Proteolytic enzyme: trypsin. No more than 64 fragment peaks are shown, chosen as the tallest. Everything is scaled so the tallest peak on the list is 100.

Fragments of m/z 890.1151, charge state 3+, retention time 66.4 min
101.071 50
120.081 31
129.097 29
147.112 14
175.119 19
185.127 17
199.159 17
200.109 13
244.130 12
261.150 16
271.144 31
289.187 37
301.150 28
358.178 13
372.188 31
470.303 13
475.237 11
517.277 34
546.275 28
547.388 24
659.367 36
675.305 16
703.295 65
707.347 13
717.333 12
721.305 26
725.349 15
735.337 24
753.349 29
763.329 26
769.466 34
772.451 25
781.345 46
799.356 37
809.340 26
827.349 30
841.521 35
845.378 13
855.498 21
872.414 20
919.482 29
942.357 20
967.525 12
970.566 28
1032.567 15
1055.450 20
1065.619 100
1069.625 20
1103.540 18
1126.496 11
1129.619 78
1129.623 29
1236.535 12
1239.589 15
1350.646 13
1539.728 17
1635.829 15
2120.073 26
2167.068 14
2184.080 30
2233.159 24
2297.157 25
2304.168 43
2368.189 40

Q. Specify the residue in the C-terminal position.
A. R (arginine).

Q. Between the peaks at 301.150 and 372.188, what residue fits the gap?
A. A gap of 71.038 fits alanine (A), residue mass 71.037.

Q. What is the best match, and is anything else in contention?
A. TAQAINDFNHGEQLPLM(+15.99)ILANWR
P(correct): 99%
Next best: none found

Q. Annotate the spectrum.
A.
101.071 → Imm-Q
120.081 → Imm-F
175.119 → y1
301.150 → b3
358.178 → int. PLM(+15.99)
372.188 → b4
475.237 → y3
546.275 → y4
659.367 → y5
772.451 → y6
919.482 → y7
1032.567 → y8
1065.619 → y9-CH4SO
1129.619 → y9
1539.728 → b14
2120.073 → y18-CH4SO
2167.068 → y18-NH3
2184.080 → y18
2233.159 → y19-CH4SO
2297.157 → y19
2368.189 → y20